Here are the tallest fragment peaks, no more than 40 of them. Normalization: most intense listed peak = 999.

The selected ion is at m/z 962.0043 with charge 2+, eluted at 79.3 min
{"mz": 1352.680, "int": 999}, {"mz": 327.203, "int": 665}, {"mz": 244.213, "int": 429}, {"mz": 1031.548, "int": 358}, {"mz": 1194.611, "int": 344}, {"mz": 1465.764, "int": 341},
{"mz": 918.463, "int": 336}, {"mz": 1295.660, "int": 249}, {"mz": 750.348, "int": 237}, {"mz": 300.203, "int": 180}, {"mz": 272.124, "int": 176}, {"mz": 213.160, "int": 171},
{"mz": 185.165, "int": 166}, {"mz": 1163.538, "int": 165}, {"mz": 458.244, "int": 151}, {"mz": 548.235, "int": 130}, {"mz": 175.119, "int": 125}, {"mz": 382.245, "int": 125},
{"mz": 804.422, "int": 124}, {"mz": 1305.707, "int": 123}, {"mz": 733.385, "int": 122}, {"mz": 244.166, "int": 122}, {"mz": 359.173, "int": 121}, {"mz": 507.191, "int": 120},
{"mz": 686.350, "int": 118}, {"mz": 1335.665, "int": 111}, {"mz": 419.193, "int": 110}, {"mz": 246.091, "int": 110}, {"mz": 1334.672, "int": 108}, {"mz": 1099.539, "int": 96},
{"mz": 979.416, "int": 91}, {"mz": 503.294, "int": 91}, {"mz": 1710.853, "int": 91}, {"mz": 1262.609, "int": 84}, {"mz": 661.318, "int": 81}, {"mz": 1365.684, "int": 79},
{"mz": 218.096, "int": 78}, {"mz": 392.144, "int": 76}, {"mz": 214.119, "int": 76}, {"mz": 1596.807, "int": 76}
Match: IVNMLGTYLNATETNLR, 0.99
Chemical formula: C83H139N23O27S
Precursor mass error: +0.5 ppm
Matched intensity: 66%
Backbone bonds with an ion: 12 of 16
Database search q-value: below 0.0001
Species: Entamoeba histolytica
Stretches of unproven order: I1-V2, T12-E13, T14-L16
Ion assignments: 175.119 y1+; 185.165 a2+; 213.160 b2+; 214.119 internal-VN; 218.096 internal-NM-CO; 246.091 internal-NM; 327.203 b3+; 359.173 internal-NML; 458.244 b4+; 503.294 y4+; 733.385 y6+; 804.422 y7+; 918.463 y8+; 1031.548 y9+; 1194.611 y10+; 1295.660 y11+; 1334.672 y12-H2O+; 1335.665 y12-NH3+; 1352.680 y12+; 1465.764 y13+; 1596.807 y14+; 1710.853 y15+

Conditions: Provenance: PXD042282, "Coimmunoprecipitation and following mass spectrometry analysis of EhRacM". The sample was taken from Entamoeba histolytica HM-1:IMSS. Recorded for this sample: strain: HM-1:IMSS; material: trophozoites; genotype: empty vector (pEhEx-HA mock); treatment: DSP crosslinking; medium: BIS medium; extract: anti-HA co-immunoprecipitation eluate. Peptides were produced with trypsin as the protease. What were the spectra measured on? Orbitrap Fusion Lumos.